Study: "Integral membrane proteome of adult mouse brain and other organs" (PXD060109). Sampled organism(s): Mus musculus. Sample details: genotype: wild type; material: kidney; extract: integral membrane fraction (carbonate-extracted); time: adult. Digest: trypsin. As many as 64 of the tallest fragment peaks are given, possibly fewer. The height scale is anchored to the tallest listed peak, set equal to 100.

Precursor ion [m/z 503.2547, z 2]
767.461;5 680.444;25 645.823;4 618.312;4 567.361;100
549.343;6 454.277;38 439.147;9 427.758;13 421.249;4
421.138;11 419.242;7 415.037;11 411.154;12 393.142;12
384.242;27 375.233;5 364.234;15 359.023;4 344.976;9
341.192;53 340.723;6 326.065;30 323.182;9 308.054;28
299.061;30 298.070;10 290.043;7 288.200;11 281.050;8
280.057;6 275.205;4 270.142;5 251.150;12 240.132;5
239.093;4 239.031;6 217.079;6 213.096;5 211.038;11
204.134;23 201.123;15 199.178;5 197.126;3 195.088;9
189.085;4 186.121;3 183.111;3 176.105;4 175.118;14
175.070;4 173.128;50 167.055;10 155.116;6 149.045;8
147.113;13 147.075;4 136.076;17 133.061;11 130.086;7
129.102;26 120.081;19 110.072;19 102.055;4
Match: C[+47.9847]SSILLHGK
Match probability: 0.90
Mods: trioxidation on C1; Formula: C41H72N12O15S; Calculated mass: 1004.4961 Da; Mass error: -1.2 ppm; Share of listed intensity explained: 71%; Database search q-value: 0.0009; Residues the ladder does not order: none
Interpreted peaks: 110.072 [imm(H)]; 129.102 [y1-H2O]; 130.086 [y1-NH3]; 147.075 [int. SS-CO]; 147.113 [y1]; 173.128 [int. SI-CO]; 175.070 [int. SS]; 183.111 [int. SI-H2O]; 186.121 [y2-H2O]; 195.088 [int. HG]; 201.123 [int. SI]; 204.134 [y2]; 211.038 [a2]; 239.031 [b2]; 251.150 [int. LH]; 298.070 [a3]; 308.054 [b3-H2O]; 323.182 [y3-H2O]; 326.065 [b3]; 340.723 [y6++]; 341.192 [y3]; 364.234 [int. LLH]; 375.233 [y7-H2O++]; 384.242 [y7++]; 411.154 [a4]; 419.242 [y8-NH3++]; 421.138 [b4-H2O]; 427.758 [y8++]; 439.147 [b4]; 454.277 [y4]; 567.361 [y5]; 680.444 [y6]